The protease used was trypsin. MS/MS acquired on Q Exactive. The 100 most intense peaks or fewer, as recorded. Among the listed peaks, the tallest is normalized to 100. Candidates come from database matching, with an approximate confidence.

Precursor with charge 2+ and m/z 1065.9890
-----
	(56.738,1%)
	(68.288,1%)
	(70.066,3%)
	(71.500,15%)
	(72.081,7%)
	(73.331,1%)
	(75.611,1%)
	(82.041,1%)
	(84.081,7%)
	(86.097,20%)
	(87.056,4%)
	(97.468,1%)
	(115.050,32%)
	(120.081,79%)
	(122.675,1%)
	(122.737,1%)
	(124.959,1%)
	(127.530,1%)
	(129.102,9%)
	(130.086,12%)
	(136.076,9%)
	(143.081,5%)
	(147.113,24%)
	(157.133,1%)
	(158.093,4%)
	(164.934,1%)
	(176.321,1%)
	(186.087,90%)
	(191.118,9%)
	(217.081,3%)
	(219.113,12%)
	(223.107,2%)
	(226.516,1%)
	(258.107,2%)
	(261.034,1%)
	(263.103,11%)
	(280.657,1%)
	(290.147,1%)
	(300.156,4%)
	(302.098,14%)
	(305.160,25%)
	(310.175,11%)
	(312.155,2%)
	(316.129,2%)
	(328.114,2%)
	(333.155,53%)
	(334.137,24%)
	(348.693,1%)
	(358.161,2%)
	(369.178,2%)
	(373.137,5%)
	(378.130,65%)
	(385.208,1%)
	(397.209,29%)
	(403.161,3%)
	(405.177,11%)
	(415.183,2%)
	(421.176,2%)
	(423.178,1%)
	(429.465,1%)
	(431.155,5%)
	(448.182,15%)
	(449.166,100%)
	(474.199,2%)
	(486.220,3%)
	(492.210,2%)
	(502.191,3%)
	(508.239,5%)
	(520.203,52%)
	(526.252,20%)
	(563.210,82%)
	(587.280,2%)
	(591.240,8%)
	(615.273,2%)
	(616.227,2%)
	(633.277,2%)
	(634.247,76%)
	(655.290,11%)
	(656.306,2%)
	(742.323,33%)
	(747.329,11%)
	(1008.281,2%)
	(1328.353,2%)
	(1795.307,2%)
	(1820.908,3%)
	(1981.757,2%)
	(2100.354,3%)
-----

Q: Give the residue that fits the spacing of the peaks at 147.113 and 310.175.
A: The observed gap, 163.062, agrees with the residue mass of tyrosine (Y), 163.063.

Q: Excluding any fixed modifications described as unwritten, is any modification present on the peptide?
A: Yes, as follows: carbamylation on the N-terminus.

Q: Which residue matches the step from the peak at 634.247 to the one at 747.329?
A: Spacing 113.082 -> leucine or isoleucine (L/I), residue mass 113.084.

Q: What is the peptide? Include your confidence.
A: [Carbamyl]-AAFDDAIAELDTLSEESYK (fairly confident, 90%)

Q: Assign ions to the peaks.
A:
| m/z | ion |
|---|---|
| 449.166 | internal AFDD |
| 186.087 | b2 |
| 563.210 | b5 |
| 120.081 | immonium F |
| 634.247 | b6 |
| 378.130 | internal FDD |
| 333.155 | b3 |
| 742.323 | y6 |
| 115.050 | b1 |
| 397.209 | y3 |
| 305.160 | a3 |
| 334.137 | internal AFD |
| 147.113 | y1 |
| 526.252 | y4 |
| 86.097 | immonium L/I |
| 448.182 | b4 |
| 302.098 | internal DDA |
| 219.113 | internal AF |
| 130.086 | y1-NH3 |
| 263.103 | internal FD |
| 310.175 | y2 |
| 747.329 | b7 |
| 655.290 | y5 |
| 129.102 | y1-H2O |
| 191.118 | internal AF-CO |
| 136.076 | immonium Y |
| 84.081 | immonium K-NH3 |
| 508.239 | y4-H2O |
| 300.156 | internal DAI |
| 158.093 | a2 |
| 87.056 | a1 |
| 217.081 | internal DT |
| 415.183 | internal DDAI |
| 358.161 | internal ELD |
| 385.208 | internal AIAE |